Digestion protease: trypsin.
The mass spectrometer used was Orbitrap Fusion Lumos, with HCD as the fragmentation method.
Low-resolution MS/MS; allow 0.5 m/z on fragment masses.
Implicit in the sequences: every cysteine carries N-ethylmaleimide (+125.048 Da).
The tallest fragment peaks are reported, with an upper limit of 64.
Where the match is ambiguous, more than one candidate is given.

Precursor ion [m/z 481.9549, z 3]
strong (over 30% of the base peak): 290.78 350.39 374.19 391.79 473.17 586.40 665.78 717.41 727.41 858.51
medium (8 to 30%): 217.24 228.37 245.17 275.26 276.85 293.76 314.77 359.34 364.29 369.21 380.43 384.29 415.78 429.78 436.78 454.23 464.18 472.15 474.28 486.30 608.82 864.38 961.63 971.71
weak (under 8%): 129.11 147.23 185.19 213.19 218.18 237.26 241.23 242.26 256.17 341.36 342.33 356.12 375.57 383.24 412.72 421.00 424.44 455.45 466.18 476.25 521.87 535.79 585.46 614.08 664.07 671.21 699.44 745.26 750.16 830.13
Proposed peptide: LNRVPFMLVVGAK - 0.99
Mods: none; Error: -0.2 ppm; Explained intensity: 67%; Measured neutral mass: 1442.843 Da; Order not shown by the fragments: none
What each peak is: y(1) at 147.23, b(2) or y(5)-H2O++ at 228.37, y(5)++ at 237.26, y(3) at 275.26, b(5)++ at 290.78, y(6)++ at 293.76, y(7)++ at 359.34, b(6)++ at 364.29, y(4) at 374.19, b(3) at 384.29, b(7)++ at 429.78, b(4)-NH3 at 466.18, y(5) at 473.17, y(5) isotope at 474.28, b(8)++ at 486.30, b(9)++ at 535.79, b(10)++ at 585.46, y(6) at 586.40, y(11)++ at 608.82, b(11)++ at 614.08, y(12)++ at 665.78, y(7) at 717.41, b(6) at 727.41, b(7) at 858.51, y(8) at 864.38, y(9) at 961.63, b(8) at 971.71